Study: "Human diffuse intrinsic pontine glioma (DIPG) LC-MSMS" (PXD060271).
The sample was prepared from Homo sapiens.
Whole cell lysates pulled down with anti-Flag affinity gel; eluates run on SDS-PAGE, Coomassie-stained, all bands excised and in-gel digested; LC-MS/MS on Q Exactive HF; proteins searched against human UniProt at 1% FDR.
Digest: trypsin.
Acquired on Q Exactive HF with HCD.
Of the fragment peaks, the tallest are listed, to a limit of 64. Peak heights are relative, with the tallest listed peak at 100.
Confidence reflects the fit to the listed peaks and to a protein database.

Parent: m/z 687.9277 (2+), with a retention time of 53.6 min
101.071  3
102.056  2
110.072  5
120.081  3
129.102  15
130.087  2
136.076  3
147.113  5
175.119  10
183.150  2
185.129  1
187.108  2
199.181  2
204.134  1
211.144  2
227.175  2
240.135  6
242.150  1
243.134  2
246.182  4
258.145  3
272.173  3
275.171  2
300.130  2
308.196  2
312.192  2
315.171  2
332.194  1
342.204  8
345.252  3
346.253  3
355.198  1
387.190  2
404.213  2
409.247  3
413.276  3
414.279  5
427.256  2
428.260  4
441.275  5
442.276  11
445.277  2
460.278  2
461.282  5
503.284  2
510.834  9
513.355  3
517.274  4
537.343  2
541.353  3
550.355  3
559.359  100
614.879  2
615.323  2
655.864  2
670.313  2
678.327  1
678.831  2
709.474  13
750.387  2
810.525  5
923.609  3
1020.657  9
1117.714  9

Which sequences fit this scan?
1. KEPPLTPVPLKR (confidence 99%)

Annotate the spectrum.
175.119 is y1, 513.355 is y4, 709.474 is y6, 810.525 is y7, 923.609 is y8, 1020.657 is y9, 510.834 is y9²⁺, 1117.714 is y10, 559.359 is y10²⁺, 258.145 is b2, 355.198 is b3, 550.355 is y10-H2O²⁺, 614.879 is y11-H2O²⁺, 240.135 is b2-H2O, 183.150 is internal PL-CO, 211.144 is internal PL, 308.196 is internal PPL, 312.192 is internal PLT, 409.247 is internal PPLT, 102.056 is Imm-E

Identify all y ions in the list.
y1, y4, y6, y7, y8, y9 and y10.

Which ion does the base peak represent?
The ion y10²⁺ accounts for m/z 559.359: the last 10 residues (PPLTPVPLKR), charge 2+.

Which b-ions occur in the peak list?
b2 and b3.

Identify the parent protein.
DNA polymerase alpha catalytic subunit (POLA1, P09884), residues 214 to 225.